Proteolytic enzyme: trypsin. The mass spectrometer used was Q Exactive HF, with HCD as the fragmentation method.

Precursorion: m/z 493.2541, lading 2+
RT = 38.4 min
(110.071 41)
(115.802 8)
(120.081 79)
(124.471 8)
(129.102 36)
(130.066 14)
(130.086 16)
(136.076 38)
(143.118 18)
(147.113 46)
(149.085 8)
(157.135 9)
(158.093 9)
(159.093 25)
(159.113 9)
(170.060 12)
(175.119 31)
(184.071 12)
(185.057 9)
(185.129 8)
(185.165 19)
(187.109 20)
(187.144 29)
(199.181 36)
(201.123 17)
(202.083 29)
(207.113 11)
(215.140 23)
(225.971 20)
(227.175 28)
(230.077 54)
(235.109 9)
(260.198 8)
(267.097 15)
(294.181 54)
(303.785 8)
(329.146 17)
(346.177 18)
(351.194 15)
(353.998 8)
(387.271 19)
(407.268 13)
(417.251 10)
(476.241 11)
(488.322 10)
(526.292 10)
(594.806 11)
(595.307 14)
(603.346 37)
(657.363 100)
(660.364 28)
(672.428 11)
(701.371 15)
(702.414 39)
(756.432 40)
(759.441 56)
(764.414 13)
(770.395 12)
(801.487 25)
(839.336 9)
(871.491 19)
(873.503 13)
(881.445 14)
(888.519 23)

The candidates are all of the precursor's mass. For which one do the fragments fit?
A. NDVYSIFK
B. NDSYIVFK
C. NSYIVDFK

The answer is A, NDVYSIFK.

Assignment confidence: 99%
Ion assignments: immonium F (120.081); y1-H2O (129.102); y1-NH3 (130.086); immonium Y (136.076); y1 (147.113); a2 (202.083); b2 (230.077); y2 (294.181); b3 (329.146); y3 (407.268); y5 (657.363); y6 (756.432)